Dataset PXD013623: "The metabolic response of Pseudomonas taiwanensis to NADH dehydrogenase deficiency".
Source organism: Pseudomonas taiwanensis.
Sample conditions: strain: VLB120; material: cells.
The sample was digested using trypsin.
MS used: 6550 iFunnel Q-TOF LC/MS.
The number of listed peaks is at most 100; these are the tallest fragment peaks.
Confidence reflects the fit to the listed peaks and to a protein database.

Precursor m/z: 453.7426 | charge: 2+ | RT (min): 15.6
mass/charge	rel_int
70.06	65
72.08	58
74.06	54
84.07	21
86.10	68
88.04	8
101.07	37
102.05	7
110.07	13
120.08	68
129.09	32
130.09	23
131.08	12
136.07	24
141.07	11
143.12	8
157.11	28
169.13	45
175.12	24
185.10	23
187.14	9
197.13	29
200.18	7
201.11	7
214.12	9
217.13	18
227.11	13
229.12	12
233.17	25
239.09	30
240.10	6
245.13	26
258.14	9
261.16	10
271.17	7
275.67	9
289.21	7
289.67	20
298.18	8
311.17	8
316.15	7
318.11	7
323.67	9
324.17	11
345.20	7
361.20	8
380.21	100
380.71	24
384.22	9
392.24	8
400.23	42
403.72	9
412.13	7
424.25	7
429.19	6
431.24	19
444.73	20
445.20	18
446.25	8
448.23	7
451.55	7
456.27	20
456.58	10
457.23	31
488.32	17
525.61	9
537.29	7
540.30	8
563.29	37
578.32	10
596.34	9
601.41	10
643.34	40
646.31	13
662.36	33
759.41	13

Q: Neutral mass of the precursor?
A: 905.471 Da, where the mass equals 2 times (m/z − 1.00728).

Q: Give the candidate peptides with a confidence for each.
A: FPVYPQR
Certainty: very high

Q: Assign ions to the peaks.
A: 380.21 -> y6 2+, 120.08 -> immonium F, 70.06 -> immonium P, 72.08 -> immonium V, 400.23 -> y3, 563.29 -> y4, 101.07 -> immonium Q, 662.36 -> y5, 245.13 -> b2, 136.07 -> immonium Y, 175.12 -> y1, 217.13 -> a2, 227.11 -> b2-H2O, 759.41 -> y6